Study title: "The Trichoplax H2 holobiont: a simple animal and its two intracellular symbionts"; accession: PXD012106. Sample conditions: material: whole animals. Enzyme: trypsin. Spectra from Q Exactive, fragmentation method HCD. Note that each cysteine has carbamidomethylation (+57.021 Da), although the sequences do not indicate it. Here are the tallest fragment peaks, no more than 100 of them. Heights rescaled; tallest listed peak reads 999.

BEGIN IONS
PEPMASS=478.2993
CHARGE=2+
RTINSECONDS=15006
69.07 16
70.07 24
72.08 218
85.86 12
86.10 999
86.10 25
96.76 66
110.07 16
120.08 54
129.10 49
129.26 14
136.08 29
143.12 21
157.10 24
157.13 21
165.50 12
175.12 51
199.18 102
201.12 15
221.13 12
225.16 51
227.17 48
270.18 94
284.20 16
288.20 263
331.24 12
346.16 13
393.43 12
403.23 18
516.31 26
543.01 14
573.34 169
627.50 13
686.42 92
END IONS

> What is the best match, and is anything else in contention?
VGILGIDIR
Match confidence: secure

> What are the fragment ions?
* 72.08 = imm(V)
* 86.10 = imm(L/I)
* 129.10 = a2
* 157.10 = b2
* 175.12 = y1
* 199.18 = IL-CO internal
* 227.17 = IL internal
* 270.18 = b3
* 284.20 = GIL internal
* 288.20 = y2
* 403.23 = y3
* 516.31 = y4
* 573.34 = y5
* 686.42 = y6

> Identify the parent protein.
Alpha-2-macroglobulin domain-containing protein (TRIADDRAFT_63880, B3RVT6, Trichoplax adhaerens), residues 559 to 567.

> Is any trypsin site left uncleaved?
Missed cleavages: none.

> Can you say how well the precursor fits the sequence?
Theoretical m/z = 478.3004, thus error = -2.3 ppm.